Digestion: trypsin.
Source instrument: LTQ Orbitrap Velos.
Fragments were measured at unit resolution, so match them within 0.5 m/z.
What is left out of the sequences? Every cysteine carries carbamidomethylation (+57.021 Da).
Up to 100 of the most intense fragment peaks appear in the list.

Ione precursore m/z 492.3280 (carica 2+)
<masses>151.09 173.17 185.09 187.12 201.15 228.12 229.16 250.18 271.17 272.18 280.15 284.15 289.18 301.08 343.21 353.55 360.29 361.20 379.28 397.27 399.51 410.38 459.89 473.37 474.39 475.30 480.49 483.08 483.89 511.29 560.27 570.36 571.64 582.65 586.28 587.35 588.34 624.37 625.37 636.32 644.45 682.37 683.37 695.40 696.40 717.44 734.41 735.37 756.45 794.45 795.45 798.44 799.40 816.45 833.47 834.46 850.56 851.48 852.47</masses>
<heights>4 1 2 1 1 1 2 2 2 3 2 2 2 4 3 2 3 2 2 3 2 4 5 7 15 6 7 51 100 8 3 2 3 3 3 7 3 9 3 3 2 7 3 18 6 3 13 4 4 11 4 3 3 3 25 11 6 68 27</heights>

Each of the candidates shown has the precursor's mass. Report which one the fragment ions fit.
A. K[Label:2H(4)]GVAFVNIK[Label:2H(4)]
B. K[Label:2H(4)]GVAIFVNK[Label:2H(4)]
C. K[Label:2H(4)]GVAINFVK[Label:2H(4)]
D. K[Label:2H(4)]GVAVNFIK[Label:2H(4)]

C - K[Label:2H(4)]GVAINFVK[Label:2H(4)].

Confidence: 99%
Interpreted peaks: 151.09 = y1; 250.18 = y2; 397.27 = y3; 511.29 = y4; 624.37 = y5; 695.40 = y6; 794.45 = y7; 851.48 = y8; 289.18 = b3; 360.29 = b4; 473.37 = b5; 587.35 = b6; 734.41 = b7; 833.47 = b8; 379.28 = y3-H2O; 271.17 = b3-H2O; 272.18 = b3-NH3; 343.21 = b4-NH3; 570.36 = b6-NH3; 717.44 = b7-NH3; 816.45 = b8-NH3; 483.08 = p-H2O++; 588.34 = b6 iso1; 625.37 = y5 iso1; 696.40 = y6 iso1; 735.37 = b7 iso1; 795.45 = y7 iso1; 852.47 = y8 iso1